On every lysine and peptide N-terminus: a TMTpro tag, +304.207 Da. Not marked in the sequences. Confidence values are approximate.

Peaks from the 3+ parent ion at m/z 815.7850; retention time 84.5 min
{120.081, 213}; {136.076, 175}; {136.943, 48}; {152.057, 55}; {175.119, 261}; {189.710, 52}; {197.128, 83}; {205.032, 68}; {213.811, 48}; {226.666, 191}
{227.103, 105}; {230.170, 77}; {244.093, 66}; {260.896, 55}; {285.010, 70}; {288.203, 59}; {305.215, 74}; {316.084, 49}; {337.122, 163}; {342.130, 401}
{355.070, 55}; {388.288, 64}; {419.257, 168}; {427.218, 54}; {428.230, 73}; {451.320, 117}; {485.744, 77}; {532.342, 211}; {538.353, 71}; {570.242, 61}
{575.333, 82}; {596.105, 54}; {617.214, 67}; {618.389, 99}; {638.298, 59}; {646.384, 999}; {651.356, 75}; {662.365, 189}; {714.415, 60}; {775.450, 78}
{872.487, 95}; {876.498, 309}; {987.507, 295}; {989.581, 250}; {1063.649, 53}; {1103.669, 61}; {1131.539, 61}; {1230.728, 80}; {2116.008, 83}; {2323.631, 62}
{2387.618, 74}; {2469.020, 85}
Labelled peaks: 175.119 = y1 +R, 288.203 = y2 +I, 575.333 = y5 +GMV, 662.365 = y6 +S, 775.450 = y7 +I, 876.498 = y8 +T, 989.581 = y9 +I, 1230.728 = y11 +QL, 419.257 = b1 +N, 532.342 = b2 +L, 646.384 = b3 +N, 872.487 = b5 +PE, 987.507 = b6 +D, 618.389 = a3, 227.103 = internal PE, 244.093 = internal DQ, 342.130 = internal PED, 570.242 = internal PEDID, 305.215 = tag ion
Leading candidate: NLNPEDIDQLITISGMVIR, near certain, 99%
Modified residues: only the fixed ones
Precursor error: +2.5 ppm
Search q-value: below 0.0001
Source protein: DNA replication licensing factor MCM4 (MCM4, P33991)
Position in protein: 273-291
Observed mass: 2444.333 Da
Residues the ladder does not order: P4-E5, I7-D8, Q9-L10, G15-V17

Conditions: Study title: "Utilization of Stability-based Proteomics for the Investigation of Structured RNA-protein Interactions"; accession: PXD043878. The analysed material came from Homo sapiens. Experimental condition: strain: LNCaP; material: nuclear lysate. Digestion enzyme: trypsin. Note that the data were acquired on Orbitrap Exploris 480 with HCD fragmentation.